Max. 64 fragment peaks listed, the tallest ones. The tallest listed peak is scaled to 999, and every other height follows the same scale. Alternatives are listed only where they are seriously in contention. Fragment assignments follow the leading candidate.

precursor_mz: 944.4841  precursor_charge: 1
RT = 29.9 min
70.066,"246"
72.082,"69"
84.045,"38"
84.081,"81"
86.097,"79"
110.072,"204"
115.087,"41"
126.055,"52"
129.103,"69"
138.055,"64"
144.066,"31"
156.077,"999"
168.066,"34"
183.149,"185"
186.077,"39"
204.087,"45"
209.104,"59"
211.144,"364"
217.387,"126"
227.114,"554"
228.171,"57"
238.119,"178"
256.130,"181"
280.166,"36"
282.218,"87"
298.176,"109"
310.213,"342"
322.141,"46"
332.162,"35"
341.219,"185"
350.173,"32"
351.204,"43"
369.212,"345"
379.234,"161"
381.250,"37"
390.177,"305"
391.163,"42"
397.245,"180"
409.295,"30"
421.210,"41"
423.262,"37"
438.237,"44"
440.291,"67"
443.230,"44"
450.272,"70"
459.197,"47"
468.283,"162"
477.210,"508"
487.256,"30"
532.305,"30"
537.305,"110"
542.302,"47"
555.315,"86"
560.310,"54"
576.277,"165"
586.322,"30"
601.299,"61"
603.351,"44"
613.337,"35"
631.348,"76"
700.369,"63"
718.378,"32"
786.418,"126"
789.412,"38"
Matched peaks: imm P 70.066 | imm V 72.082 | imm L/I 86.097 | imm H 110.072 | y1 156.077 | internal-PL-CO 183.149 | y2-H2O 209.104 | internal-PL 211.144 | y2 227.114 | b3 256.130 | internal-SPL-H2O 280.166 | internal-SPL 298.176 | internal-PLV 310.213 | internal-SYA 322.141 | internal-VSY-H2O 332.162 | a4 341.219 | internal-VSY 350.173 | b4-H2O 351.204 | b4 369.212 | y3 390.177 | internal-SPLV 397.245 | internal-VSYA 421.210 | a5 440.291 | b5-H2O 450.272 | y4-H2O 459.197 | b5 468.283 | y4 477.210 | b6-H2O 537.305 | b6 555.315 | internal-PLVSY 560.310 | y5 576.277 | internal-PLVSYA 631.348 | b7-H2O 700.369 | b7 718.378 | y7 786.418 | b8 789.412
Leading candidate: ASPLVSYAH
Confidence: 0.50
Other contenders: ASPIVSYAH (prob. 0.50)
Precursor neutral mass: 943.477 Da

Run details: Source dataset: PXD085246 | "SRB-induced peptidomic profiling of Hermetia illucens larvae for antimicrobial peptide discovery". The sample is from Hermetia illucens. The peptides were analyzed without enzymatic digestion. Mass spectrometer Q Exactive HF-X, fragmentation HCD.